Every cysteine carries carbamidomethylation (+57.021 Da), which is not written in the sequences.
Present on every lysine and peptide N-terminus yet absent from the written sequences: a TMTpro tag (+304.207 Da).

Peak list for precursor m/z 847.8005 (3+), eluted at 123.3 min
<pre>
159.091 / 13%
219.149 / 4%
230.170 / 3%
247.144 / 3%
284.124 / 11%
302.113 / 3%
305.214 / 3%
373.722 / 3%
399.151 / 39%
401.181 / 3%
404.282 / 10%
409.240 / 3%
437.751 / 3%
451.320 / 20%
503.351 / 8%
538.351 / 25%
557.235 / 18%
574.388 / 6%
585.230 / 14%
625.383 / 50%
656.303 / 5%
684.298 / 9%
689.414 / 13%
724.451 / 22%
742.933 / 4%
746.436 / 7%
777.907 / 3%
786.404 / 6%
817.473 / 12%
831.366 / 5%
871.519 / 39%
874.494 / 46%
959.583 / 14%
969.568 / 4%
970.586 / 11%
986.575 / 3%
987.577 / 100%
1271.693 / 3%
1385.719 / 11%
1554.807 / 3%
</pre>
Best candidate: VVADGAGLPGEDWVFVSSK
Probability correct: 0.99
Chemical formula: C104[13C]14H183N23[15N]4O34 | Calculated mass: 2540.3772 Da | Explained intensity: 90% | Bonds covered: 16 of 18 | Precursor neutral mass: 2540.380 Da | Order not shown by the fragments: P9-E11
Ions assigned: 159.09 = immonium W, 219.15 = int VF-CO, 247.14 = int VF, 284.12 = int PGE, 302.11 = int DW, 305.21 = cleaved tag, 399.15 = int PGED, 401.18 = int DWV, 404.28 = b1, 451.32 = y1, 503.35 = b2, 538.35 = y2, 574.39 = b3, 585.23 = int PGEDW, 625.38 = y3, 684.30 = int PGEDWV, 689.41 = b4, 724.45 = y4, 746.44 = b5, 777.91 = y11²⁺, 817.47 = b6, 871.52 = y5, 874.49 = b7, 959.58 = a8, 969.57 = b8-H2O, 970.59 = y6, 987.58 = b8, 1271.69 = y8, 1385.72 = b12, 1554.81 = y11

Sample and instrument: The specimen is from Homo sapiens. The protease here was trypsin. Instrument used: Orbitrap Fusion Lumos. Fragmentation used: HCD.